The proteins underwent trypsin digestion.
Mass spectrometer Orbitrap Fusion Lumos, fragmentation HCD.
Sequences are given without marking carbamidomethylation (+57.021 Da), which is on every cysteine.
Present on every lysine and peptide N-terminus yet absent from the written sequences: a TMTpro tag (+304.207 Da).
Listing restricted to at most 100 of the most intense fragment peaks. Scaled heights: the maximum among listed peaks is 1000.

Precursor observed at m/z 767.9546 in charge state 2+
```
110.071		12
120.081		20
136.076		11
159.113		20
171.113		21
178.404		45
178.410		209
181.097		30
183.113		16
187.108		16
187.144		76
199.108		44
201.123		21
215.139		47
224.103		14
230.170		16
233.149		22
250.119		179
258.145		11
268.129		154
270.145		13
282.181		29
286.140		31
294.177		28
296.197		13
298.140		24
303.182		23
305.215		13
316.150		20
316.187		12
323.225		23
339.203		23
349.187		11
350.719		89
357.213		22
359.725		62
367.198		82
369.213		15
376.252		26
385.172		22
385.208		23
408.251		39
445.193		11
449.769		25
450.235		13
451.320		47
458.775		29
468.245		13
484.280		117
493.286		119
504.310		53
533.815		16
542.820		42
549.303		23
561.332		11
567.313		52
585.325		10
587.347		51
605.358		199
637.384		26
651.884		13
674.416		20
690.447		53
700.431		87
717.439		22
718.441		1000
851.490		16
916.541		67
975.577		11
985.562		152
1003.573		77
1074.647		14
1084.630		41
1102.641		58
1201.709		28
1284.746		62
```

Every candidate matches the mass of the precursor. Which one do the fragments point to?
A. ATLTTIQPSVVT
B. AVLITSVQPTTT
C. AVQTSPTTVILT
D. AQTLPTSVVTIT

AQTLPTSVVTIT, listed as D. Matched fragment ions of the b and y series: 1 for A, 1 for B, 2 for C and 9 for D.

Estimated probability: 99%
Fragment assignments: [(159.113, "int(SV-CO)"), (171.113, "int(PT-CO)"), (181.097, "int(PT-H2O)"), (183.113, "int(VT-H2O)"), (187.108, "int(SV)"), (199.108, "int(PT)"), (201.123, "int(VT)"), (215.139, "y2-H2O"), (233.149, "y2"), (268.129, "int(PTS-H2O)"), (286.140, "int(PTS)"), (305.215, "intact tag"), (316.187, "y3-H2O"), (376.252, "b1"), (385.208, "int(PTSV)"), (484.280, "int(PTSVV)"), (504.310, "b2"), (585.325, "int(PTSVVT)"), (587.347, "b3-H2O"), (605.358, "b3"), (690.447, "a4"), (700.431, "b4-H2O"), (718.441, "b4"), (916.541, "b6"), (975.577, "a7"), (985.562, "b7-H2O"), (1003.573, "b7"), (1074.647, "a8"), (1084.630, "b8-H2O"), (1102.641, "b8"), (1201.709, "b9"), (1284.746, "b10-H2O")]